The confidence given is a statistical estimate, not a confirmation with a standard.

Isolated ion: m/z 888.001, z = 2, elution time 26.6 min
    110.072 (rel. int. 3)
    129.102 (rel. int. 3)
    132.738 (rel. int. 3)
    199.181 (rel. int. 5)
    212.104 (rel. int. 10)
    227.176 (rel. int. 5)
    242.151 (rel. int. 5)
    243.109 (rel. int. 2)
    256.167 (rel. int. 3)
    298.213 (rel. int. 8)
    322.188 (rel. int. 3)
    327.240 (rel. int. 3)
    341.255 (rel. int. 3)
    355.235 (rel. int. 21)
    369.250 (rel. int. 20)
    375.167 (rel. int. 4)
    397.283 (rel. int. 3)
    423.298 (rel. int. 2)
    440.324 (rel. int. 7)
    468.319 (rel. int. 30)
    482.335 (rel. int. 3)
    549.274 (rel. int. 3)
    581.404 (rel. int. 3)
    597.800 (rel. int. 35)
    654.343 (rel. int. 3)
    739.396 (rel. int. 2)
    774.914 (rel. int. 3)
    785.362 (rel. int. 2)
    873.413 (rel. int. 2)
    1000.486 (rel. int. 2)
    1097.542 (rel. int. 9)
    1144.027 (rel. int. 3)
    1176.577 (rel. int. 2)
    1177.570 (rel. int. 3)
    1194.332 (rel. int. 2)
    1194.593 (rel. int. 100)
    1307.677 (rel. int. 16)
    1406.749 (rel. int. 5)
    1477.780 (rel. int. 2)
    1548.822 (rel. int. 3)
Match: IIAAVIPPSKGNYEFR
Conf.: 0.99
Alternatives: none
Modified residues: none; Calculated monoisotopic mass: 1773.9778 Da; Bond coverage: 9 of 15; Protein: Methyl coenzyme M reductase, component A2 (atwA, Q6LZK7); Position in protein: 330-345; Species: Methanococcus maripaludis; Observed mass: 1773.987 Da; Stretches of unproven order: S9-K10, G11-E14, F15-R16
Matched peaks:
mz,ion
199.181,a2
227.176,b2
242.151,int(AAV)
256.167,int(IAA)
298.213,b3
322.188,y2
341.255,a4
355.235,int(IAAV)
369.250,b4
440.324,a5
468.319,b5
549.274,y9 2+
581.404,b6
597.800,y10 2+
654.343,y11 2+
739.396,y13 2+
774.914,y14 2+
785.362,y6
1000.486,y8
1097.542,y9
1176.577,y10-H2O
1177.570,y10-NH3
1194.593,y10
1307.677,y11
1406.749,y12
1477.780,y13
1548.822,y14

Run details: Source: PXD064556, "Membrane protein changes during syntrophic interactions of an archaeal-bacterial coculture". The study's record names Nitratidesulfovibrio vulgaris str. Hildenborough and Methanococcus maripaludis S2. Digestion: trypsin. Setup: Orbitrap Exploris 480, HCD.